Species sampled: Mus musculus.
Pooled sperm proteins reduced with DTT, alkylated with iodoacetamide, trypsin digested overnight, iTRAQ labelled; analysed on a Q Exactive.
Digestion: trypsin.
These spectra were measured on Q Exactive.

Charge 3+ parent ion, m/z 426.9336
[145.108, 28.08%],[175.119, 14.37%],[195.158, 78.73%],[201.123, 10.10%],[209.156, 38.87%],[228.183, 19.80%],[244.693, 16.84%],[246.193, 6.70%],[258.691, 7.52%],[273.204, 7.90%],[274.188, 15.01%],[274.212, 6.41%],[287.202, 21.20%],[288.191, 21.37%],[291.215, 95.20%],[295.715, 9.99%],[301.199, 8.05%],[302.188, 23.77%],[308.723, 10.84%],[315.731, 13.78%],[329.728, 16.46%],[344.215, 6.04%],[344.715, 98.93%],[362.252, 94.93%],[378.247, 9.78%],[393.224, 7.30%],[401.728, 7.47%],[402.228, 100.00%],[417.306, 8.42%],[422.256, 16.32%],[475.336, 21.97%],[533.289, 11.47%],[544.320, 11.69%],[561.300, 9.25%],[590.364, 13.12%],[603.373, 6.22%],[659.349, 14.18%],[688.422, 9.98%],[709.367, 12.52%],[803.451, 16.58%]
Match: [iTRAQ4plex]-K[iTRAQ4plex]VGDDIAK[iTRAQ4plex] as its M+1 isotope, 90% / [iTRAQ4plex]-K[iTRAQ4plex]LQAQMK[iTRAQ4plex], 5%
Modifications: an iTRAQ 4-plex tag on the N-terminus, an iTRAQ 4-plex tag on K1 and an iTRAQ 4-plex tag on K8; Theoretical neutral mass: 1276.7716 Da; Matched intensity: 62%; Backbone bonds with an ion: 7 of 7; Precursor neutral mass: 1277.779 Da (M+1 peak)
Peak assignments, assuming the first: {"145.11": "cleaved tag", "209.16": "b1^2+", "258.69": "b2^2+", "273.20": "y1-18", "274.19": "y1-17", "287.20": "b3^2+", "291.22": "y1", "344.72": "b4^2+", "362.25": "y2", "393.22": "b5-18^2+", "402.23": "b5^2+", "417.31": "b1", "475.34": "y3", "590.36": "y4", "688.42": "b4", "803.45": "b5"}